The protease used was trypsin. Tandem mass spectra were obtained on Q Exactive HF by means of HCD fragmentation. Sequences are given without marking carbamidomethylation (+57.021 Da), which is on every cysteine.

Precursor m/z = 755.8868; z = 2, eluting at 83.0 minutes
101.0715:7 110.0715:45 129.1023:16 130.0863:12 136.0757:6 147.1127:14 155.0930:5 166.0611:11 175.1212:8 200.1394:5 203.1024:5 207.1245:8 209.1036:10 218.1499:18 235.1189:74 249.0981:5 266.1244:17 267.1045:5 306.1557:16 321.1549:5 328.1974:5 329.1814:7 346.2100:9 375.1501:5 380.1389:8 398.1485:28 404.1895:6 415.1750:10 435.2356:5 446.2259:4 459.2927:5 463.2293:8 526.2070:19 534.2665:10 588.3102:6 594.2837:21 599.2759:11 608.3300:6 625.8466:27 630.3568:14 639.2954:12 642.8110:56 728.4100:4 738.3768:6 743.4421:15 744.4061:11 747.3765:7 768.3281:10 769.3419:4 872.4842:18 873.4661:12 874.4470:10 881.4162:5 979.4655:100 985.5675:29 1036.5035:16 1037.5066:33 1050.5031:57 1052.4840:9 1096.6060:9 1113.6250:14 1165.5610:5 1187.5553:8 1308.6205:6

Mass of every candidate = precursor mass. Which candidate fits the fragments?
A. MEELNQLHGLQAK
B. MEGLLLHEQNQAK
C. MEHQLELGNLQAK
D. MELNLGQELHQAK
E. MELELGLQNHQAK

(C)

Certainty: 99%
Fragment assignments:
| m/z | ion |
|---|---|
| 110.0715 | immonium H |
| 985.5675 | y_9 |
| 398.1485 | b_3 |
| 625.8466 | y_11²⁺ |
| 526.2070 | b_4 |
| 872.4842 | y_8 |
| 218.1499 | y_2 |
| 129.1023 | y_1-H2O |
| 743.4421 | y_7 |
| 630.3568 | y_6 |
| 1113.6250 | y_10 |
| 147.1127 | y_1 |
| 130.0863 | y_1-NH3 |
| 639.2954 | b_5 |
| 768.3281 | b_6 |
| 1096.6060 | y_10-NH3 |
| 346.2100 | y_3 |
| 1052.4840 | b_9 |
| 380.1389 | b_3-H2O |
| 747.3765 | precursor-NH3²⁺ |
| 329.1814 | y_3-NH3 |
| 101.0715 | immonium Q |
| 200.1394 | y_2-H2O |
| 881.4162 | b_7 |
| 1165.5610 | b_10 |
| 459.2927 | y_4 |
| 328.1974 | y_3-H2O |
Further peaks fit a co-eluting peptide: TTDGVYEGVAIGGDR [z=2] - b_2 203.1024, b_4 375.1501, y_4 404.1895, y_6 588.3102, y_10 1036.5035